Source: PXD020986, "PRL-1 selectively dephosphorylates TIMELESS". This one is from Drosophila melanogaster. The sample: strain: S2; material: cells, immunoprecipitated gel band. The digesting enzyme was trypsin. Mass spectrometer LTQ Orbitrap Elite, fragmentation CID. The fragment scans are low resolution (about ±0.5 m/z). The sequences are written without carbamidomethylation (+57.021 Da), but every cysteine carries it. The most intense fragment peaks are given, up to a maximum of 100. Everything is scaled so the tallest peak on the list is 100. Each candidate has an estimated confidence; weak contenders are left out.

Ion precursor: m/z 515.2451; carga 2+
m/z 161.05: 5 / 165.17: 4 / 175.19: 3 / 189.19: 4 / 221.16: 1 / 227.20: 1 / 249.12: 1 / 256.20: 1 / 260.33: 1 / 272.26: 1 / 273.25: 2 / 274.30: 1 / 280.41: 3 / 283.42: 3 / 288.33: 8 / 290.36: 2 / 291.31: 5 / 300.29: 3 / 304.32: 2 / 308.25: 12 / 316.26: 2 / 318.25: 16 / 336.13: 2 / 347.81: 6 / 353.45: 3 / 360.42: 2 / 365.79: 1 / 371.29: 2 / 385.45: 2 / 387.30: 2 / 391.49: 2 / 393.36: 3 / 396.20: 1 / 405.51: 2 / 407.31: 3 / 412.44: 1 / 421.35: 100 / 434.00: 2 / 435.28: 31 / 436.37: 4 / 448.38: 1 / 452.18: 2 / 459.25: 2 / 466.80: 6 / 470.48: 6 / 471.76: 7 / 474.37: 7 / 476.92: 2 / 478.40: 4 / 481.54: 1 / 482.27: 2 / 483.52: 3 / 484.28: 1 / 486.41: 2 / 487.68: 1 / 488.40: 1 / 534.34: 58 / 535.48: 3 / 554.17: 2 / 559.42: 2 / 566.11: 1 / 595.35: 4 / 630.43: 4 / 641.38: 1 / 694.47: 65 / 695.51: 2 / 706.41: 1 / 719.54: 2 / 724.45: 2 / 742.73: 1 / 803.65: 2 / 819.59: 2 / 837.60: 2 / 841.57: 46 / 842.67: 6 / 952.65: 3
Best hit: STFCVM(ox)LR
Est. probability: 99%
Molecular formula: C43H72N12O13S2
Calculated mass: 1028.4783 Da
Explained intensity: 73%
Protein's organism: Drosophila melanogaster
Peak identities: 175.19 y1; 288.33 y2; 435.28 y3; 534.34 y4; 694.47 y5; 347.81 y5^2; 841.57 y6; 421.35 y6^2; 189.19 b2; 336.13 b3; 595.35 b5; 318.25 b3-H2O; 308.25 a3; 436.37 y3 M+1; 535.48 y4 M+1; 695.51 y5 M+1; 842.67 y6 M+1